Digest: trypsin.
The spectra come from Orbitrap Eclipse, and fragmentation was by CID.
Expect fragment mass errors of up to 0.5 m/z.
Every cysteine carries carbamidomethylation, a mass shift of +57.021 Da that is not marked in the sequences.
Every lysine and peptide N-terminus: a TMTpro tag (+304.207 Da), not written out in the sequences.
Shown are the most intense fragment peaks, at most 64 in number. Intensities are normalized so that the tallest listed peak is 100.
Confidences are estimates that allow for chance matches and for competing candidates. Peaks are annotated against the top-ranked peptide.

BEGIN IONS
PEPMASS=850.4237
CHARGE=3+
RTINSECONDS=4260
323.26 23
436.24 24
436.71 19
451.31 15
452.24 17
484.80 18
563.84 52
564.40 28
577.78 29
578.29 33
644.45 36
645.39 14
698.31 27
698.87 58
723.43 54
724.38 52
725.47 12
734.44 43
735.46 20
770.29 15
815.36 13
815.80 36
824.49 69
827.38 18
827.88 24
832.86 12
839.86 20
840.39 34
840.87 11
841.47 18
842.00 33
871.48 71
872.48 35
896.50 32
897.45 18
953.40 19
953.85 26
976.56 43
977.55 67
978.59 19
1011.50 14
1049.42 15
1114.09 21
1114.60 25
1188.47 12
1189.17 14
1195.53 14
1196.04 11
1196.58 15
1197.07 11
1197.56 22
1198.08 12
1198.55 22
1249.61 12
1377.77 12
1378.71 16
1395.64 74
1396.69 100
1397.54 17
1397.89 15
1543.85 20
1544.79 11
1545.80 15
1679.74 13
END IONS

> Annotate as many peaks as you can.
y5+ = 644.45, y7+ = 896.50, y8+ = 1011.50, y9++ = 563.84, y10+ = 1197.56, y12+ = 1395.64, y14++ = 840.39, b5+ = 734.44, b6+ = 871.48, b6++ = 436.24, b7++ = 484.80, b8++ = 578.29, b12++ = 770.29, b13++ = 827.88, b15++ = 953.85, b19++ = 1188.47, y12++ or b16+++ = 698.31, y5+ isotope = 645.39, b5+ isotope = 735.46, b6+ isotope = 872.48, y7+ isotope = 897.45

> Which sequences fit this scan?
GVSGEHPWPTADDHDWALVR, 99%

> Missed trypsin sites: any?
None.

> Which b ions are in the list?
b5, b6, b7, b8, b12, b13, b15 and b19.

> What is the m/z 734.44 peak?
At m/z 734.44: b5+, corresponding to the first 5 residues (GVSGE), charge 1+.

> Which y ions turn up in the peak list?
y5, y7, y8, y9, y10, y12 and y14.